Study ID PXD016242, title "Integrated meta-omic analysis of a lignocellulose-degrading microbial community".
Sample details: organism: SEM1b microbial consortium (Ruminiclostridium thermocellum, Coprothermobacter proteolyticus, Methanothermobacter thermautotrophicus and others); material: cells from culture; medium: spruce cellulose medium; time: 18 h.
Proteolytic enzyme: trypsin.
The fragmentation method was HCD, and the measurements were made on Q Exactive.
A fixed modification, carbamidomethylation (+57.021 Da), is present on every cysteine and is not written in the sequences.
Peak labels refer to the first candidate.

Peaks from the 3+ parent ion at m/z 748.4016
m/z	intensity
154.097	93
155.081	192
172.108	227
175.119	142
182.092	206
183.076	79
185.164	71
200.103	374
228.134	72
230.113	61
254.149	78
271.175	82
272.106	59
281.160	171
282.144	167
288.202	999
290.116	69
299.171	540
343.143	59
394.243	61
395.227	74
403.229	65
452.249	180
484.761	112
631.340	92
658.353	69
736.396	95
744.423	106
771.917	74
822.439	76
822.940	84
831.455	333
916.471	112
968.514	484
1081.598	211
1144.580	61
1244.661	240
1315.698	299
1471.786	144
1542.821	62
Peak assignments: a2 at 172.108, y1 at 175.119, b2-H2O at 182.092, b2-NH3 at 183.076, b2 at 200.103, internal AGV at 228.134, internal TAG at 230.113, a3 at 271.175, internal GMT-H2O at 272.106, b3-H2O at 281.160, b3-NH3 at 282.144, y2 at 288.202, internal GMT at 290.116, b3 at 299.171, b4-H2O at 394.243, b4-NH3 at 395.227, y3 at 403.229, b5-NH3 at 452.249, y8++ at 484.761, y5 at 631.340, y11++ at 658.353, y13++ at 736.396, y6 at 744.423, y14++ at 771.917, y15++ at 822.439, y15++ iso1 at 822.940, y7 at 831.455, y17++ at 916.471, y8 at 968.514, y9 at 1081.598, b12-H2O at 1144.580, y10 at 1244.661, y11 at 1315.698, y13 at 1471.786, y14 at 1542.821
Best candidate: QAVLGMTAGVAYIHSLVEDLR
Match probability: 99%
Other candidates: nothing close
Molecular formula: C99H163N27O30S; Intensity explained: 93%; Backbone bonds with an ion: 16 of 20; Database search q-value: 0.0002; Stretches of unproven order: Q1-A2, G5-M6, G9-V10, V17-E18